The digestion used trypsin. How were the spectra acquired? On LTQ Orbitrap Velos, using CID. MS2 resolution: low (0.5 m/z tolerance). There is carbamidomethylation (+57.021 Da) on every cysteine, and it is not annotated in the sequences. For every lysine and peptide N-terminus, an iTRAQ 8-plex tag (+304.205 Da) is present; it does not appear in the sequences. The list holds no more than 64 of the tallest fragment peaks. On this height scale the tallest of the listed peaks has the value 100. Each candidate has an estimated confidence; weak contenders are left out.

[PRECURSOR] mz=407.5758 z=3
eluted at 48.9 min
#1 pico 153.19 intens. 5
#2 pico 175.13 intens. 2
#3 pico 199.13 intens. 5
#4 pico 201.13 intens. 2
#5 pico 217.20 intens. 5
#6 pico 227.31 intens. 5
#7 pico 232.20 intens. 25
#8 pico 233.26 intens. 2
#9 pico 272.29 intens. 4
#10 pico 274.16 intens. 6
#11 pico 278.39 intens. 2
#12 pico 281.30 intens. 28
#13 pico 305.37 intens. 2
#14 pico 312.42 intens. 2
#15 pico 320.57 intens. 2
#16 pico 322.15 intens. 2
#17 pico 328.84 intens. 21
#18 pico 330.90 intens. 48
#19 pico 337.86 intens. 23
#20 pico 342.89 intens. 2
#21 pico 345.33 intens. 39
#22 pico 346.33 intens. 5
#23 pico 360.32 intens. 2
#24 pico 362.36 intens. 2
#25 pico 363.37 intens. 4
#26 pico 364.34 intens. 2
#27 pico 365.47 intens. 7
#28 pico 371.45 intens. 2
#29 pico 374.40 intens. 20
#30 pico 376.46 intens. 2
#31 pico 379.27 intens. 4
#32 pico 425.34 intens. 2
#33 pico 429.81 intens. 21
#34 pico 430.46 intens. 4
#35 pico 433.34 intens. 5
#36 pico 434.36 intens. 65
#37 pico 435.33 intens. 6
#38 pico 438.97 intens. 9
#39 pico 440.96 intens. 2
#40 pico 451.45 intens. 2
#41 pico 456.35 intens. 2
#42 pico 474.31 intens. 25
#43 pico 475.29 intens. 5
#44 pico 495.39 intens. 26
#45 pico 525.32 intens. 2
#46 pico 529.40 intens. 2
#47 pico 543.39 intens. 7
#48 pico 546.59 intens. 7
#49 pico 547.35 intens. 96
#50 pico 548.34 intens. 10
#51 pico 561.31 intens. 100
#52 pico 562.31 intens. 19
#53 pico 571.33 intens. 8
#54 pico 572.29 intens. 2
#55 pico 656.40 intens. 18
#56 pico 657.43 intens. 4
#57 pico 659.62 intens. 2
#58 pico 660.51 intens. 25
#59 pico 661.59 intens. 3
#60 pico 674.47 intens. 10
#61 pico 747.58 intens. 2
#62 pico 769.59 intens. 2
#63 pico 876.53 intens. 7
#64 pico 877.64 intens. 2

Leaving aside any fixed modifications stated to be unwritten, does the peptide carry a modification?
No, none.

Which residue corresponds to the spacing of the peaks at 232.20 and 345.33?
The residue matching the gap of 113.13 is leucine or isoleucine (L/I), residue mass 113.08.

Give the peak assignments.
y5 561.31; b2 547.35; b1 434.36; b3²⁺ 330.90; y3 345.33; y5²⁺ 281.30; b6²⁺ 495.39; b3 660.51; y2 232.20; y4 474.31; y6²⁺ 337.86; y6-H2O²⁺ 328.84; b5-H2O²⁺ 429.81; b4²⁺ 374.40; y5 M+1 562.31; y6-H2O 656.40; b2 M+1 548.34; y6 674.47; b5²⁺ 438.97; b5 876.53; y5-H2O 543.39; b1 M+1 435.33; y4 M+1 475.29; b3 M+1 661.59; b2-H2O 529.40; b5 M+1 877.64

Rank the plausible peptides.
EILSELGR
How sure: 99%
Not ruled out: -

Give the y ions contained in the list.
y2, y3, y4, y5 and y6.

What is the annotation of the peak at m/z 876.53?
m/z: 876.53 | Ion: b5 | Description: the first 5 residues (EILSE), charge 1+